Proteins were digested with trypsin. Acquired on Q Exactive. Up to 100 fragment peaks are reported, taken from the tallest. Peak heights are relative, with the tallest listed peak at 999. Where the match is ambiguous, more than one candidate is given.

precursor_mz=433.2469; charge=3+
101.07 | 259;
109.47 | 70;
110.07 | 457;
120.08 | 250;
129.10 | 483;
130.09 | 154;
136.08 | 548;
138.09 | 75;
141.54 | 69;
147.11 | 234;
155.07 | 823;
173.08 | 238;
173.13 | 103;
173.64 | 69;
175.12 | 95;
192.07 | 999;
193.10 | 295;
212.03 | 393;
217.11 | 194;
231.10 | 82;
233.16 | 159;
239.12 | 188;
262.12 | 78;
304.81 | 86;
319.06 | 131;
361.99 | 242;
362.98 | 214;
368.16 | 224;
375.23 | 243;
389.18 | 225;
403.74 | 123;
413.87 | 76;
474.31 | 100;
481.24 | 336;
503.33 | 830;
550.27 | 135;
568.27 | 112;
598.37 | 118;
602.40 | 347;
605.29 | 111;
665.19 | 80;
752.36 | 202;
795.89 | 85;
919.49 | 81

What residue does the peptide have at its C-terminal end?
K = lysine.

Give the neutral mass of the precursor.
Computed: 1296.719 Da. Method: (m/z − 1.00728) × 3.

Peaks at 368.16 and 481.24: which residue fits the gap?
A difference of 113.08 is observed; it matches leucine or isoleucine (L/I), residue mass 113.08.

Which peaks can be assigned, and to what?
- 147.11: y1 +K
- 503.33: y4 +SIR
- 602.40: y5 +V
- 239.12: b2 +HT
- 368.16: b3 +E
- 481.24: b4 +I
- 568.27: b5 +S
- 129.10: y1-H2O
- 130.09: y1-NH3
- 550.27: b5-H2O
- 101.07: imm Q
- 110.07: imm H

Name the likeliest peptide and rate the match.
1. HTEISQVSIRK, probability 99%

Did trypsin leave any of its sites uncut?
Uncut after R10; total 1.

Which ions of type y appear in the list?
y1, y4 and y5.

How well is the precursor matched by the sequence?
The calculated m/z comes out at 433.2456, for an error of +3.0 ppm.

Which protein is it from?
Transcriptional regulatory protein MalR (malR, O05251), residues 184 to 194.